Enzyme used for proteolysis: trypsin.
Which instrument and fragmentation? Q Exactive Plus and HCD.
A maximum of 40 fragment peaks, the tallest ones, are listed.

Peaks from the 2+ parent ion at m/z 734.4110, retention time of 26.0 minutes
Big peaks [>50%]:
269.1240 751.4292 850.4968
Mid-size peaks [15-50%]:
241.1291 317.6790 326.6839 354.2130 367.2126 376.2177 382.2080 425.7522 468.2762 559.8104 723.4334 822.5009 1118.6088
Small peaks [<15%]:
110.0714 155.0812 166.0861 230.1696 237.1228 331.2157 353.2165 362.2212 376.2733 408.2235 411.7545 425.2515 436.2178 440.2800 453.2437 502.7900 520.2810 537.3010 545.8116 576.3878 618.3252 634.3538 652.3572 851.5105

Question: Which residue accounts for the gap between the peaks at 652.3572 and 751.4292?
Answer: Peak-to-peak difference 99.0720; matches valine (V), residue mass 99.0684.

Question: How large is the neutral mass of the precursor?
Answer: The value is 1466.807 Da, the product of (m/z − 1.00728) and 2.

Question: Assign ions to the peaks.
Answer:
- y1 +F, 166.0861
- y2 +A, 237.1228
- y6, 618.3252
- b1 +(+229.16)-T, 331.2157
- b2 +H, 468.2762
- b4 +PS, 652.3572
- b5 +V, 751.4292
- b6 +V, 850.4968
- b6++, 425.7522
- b8++ +PG, 502.7900
- b9 +N, 1118.6088
- b9++, 559.8104
- b4-H2O, 634.3538
- a2, 440.2800
- a5, 723.4334
- a6, 822.5009
- PG internal, 155.0812
- PGN internal, 269.1240
- VVPG internal, 353.2165
- PGNI internal, 382.2080
- PGNIA internal, 453.2437
- PSVVPG internal, 537.3010
- Imm-H, 110.0714
- tag ion, 230.1696

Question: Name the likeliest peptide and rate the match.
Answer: (+229.16)-THPSVVPGNIAF [99%]

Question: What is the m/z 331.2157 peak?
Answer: The peak at m/z 331.2157 belongs to b1, i.e. the first residue (T), charge 1+.

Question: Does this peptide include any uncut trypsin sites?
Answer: Zero missed sites.

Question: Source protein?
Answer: Vesicle-fusing ATPase (NSF, A0A8V1ACD8), residues 51 to 62.